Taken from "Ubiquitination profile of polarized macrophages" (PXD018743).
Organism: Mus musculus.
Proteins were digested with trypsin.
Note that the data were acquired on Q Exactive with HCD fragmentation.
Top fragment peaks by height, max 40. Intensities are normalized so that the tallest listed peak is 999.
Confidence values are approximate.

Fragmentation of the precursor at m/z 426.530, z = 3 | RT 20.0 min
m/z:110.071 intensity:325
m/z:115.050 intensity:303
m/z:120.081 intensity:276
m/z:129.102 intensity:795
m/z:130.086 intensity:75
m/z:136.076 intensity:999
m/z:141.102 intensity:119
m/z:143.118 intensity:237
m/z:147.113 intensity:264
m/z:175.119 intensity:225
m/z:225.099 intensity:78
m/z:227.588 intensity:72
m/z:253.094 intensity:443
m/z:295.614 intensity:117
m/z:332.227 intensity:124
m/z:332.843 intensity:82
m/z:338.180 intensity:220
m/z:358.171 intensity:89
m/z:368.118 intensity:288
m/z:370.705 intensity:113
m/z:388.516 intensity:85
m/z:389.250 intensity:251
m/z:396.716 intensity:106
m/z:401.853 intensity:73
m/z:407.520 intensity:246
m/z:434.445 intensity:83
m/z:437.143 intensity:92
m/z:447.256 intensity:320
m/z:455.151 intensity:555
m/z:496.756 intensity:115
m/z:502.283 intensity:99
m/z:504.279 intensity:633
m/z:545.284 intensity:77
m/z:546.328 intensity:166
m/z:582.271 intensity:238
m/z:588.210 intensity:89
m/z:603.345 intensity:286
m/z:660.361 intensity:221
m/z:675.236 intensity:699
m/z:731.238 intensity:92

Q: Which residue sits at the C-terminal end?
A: That is lysine (K).

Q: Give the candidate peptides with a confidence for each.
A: DHDSYGVDK[+114.0429]K
Chance of being right: 0.99

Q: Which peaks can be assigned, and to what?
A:
110.071 → imm. H
129.102 → y(1)-H2O
130.086 → y(1)-NH3
136.076 → imm. Y
147.113 → y(1)
225.099 → a(2)
253.094 → b(2)
358.171 → internal DK[+114.0429]
368.118 → b(3)
389.250 → y(2)
437.143 → b(4)-H2O
455.151 → b(4)
504.279 → y(3)
603.345 → y(4)
660.361 → y(5)
675.236 → b(6)